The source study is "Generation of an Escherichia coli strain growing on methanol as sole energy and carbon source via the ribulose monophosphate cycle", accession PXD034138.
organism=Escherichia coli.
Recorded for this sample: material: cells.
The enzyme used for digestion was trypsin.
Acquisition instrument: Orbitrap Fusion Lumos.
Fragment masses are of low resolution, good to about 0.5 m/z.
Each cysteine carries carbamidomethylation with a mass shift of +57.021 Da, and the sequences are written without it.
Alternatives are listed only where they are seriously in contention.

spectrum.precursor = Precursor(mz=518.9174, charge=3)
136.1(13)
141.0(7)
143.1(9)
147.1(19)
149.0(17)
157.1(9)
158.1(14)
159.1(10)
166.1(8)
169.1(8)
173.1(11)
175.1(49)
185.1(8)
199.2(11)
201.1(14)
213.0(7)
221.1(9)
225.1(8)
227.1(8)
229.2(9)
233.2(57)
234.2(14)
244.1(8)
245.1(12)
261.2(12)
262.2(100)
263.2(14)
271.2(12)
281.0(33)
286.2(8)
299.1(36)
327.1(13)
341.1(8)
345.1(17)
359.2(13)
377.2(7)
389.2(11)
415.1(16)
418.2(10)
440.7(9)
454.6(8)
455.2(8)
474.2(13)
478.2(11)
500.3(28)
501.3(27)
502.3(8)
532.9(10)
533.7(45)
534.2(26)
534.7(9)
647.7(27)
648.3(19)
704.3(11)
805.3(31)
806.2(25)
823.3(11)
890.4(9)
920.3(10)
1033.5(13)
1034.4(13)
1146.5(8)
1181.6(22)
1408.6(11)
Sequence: FLIDSRDTETDSR (firm)
Modified residues: none
Formula: C64H103N19O26
Theoretical neutral mass: 1553.7322 Da
Error: -1.2 ppm
Bonds covered: 9 of 12
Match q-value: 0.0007
Species: Escherichia coli
Measured neutral mass: 1553.730 Da
Ion assignments: 157.1 [y1-18], 158.1 [y1-17], 175.1 [y1], 233.2 [a2], 245.1 [y2-17 or b4(2+)], 261.2 [b2], 262.2 [y2], 359.2 [y3-18], 377.2 [y3], 478.2 [y4], 533.7 [y9(2+)], 647.7 [y11(2+) or b11(2+)], 704.3 [y12(2+)], 823.3 [y7], 1181.6 [y10]